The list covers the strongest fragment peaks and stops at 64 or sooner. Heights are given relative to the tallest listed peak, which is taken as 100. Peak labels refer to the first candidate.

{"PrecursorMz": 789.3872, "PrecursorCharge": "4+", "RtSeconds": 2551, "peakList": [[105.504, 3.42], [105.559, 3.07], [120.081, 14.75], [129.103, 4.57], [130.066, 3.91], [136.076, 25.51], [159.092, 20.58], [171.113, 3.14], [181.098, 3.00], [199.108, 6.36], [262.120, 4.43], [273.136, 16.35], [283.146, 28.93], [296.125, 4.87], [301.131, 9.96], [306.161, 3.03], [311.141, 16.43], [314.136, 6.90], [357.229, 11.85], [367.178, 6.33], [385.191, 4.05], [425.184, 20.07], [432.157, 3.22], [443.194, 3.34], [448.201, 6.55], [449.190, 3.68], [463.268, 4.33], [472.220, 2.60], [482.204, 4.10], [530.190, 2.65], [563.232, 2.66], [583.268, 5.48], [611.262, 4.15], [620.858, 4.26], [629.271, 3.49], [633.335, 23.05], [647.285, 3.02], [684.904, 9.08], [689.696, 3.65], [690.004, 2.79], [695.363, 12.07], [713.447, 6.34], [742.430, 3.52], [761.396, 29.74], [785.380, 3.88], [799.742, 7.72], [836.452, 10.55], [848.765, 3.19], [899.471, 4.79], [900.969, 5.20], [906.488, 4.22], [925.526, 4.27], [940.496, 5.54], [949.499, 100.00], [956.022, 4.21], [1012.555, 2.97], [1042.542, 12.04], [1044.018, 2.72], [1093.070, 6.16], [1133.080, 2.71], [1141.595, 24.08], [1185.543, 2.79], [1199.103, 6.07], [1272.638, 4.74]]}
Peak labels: 713.447 = y6+, 357.229 = y6++, 925.526 = y8+, 463.268 = y8++, 620.858 = y11++, 684.904 = y12++, 836.452 = y15++, 900.969 = y16++, 949.499 = y17++, 633.335 = y17+++, 1042.542 = y18++, 695.363 = y18+++, 1093.070 = y19++, 1141.595 = y20++, 761.396 = y20+++, 1199.103 = y21++, 799.742 = y21+++, 1272.638 = y22++, 848.765 = y22+++, 311.141 = b2+, 425.184 = b3+, 611.262 = b4+, 940.496 = y17-H2O++, 1133.080 = y20-NH3++, 283.146 = a2+, 583.268 = a4+, 171.113 = internal PT-CO, 181.098 = internal PT-H2O, 199.108 = internal PT, 262.120 = internal FN, 273.136 = internal NW-CO, 296.125 = internal DPT-H2O, 301.131 = internal NW, 314.136 = internal DPT, 367.178 = internal PTW-H2O, 385.191 = internal PTW, 448.201 = internal FNW, 563.232 = internal NWFD, 120.081 = imm(F), 136.076 = imm(Y), 159.092 = imm(W)
Putative IDs:
  YFNWFDPTWPEGMDKTLTPDVSVRPR (confident)
Formula: C146H208N36O41S
Monoisotopic mass: 3153.5018 Da
Mass error: +5.7 ppm
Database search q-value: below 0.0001
Species: Nitratidesulfovibrio vulgaris
Stretches of unproven order: Y1-F2, G12-D14, T16-T18, P19-D20, V21-R26

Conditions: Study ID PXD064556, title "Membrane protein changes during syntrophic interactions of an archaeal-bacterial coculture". Organisms in this study: Nitratidesulfovibrio vulgaris str. Hildenborough and Methanococcus maripaludis S2. The sample: material: whole cells; medium: CCMA medium, anaerobic, 37 °C; time: stationary phase. enzyme=trypsin. Peptides were fragmented with HCD and the spectra were recorded on Orbitrap Exploris 480.